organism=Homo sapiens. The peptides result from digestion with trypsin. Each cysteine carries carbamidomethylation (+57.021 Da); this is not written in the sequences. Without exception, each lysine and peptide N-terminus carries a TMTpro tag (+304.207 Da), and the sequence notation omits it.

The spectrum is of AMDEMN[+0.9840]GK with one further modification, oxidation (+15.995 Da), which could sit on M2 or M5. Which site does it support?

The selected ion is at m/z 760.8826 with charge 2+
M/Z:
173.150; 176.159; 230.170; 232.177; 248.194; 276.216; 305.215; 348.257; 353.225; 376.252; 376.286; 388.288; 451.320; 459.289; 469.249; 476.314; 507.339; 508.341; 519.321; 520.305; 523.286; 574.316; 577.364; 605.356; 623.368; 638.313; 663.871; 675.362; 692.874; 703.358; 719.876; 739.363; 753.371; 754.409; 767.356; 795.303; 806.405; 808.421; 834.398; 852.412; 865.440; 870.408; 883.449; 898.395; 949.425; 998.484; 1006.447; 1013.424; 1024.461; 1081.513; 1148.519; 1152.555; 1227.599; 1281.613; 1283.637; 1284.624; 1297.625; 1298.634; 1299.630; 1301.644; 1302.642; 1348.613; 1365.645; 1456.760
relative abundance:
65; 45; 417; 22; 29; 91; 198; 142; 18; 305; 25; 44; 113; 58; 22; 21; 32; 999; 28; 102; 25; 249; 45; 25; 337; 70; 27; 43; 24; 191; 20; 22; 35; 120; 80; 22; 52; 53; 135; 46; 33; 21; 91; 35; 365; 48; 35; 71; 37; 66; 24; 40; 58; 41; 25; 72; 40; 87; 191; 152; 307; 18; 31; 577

Assigned site M2: AM[+15.9949]DEMN[+0.9840]GK. M2, not M5, is consistent with y4 at 754.409, b4 at 767.356 and y5 at 883.449.

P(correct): 99%
Fragment annotation: 508.341 y2 | 949.425 b6-CH4SO | 623.368 y3 | 376.252 b1 | 574.316 b3-CH4SO | 305.215 whole tag | 703.358 b4-CH4SO | 348.257 a1 | 834.398 b5-CH4SO | 754.409 y4 | 451.320 y1 | 883.449 y5 | 767.356 b4 | 1013.424 b6 | 638.313 b3 | 1081.513 y7-CH4SO | 459.289 b2-CH4SO | 998.484 y6 | 898.395 b5 | 1006.447 b7-CH4SO | 865.440 y5-H2O | 605.356 y3-H2O | 523.286 b2 | 739.363 a4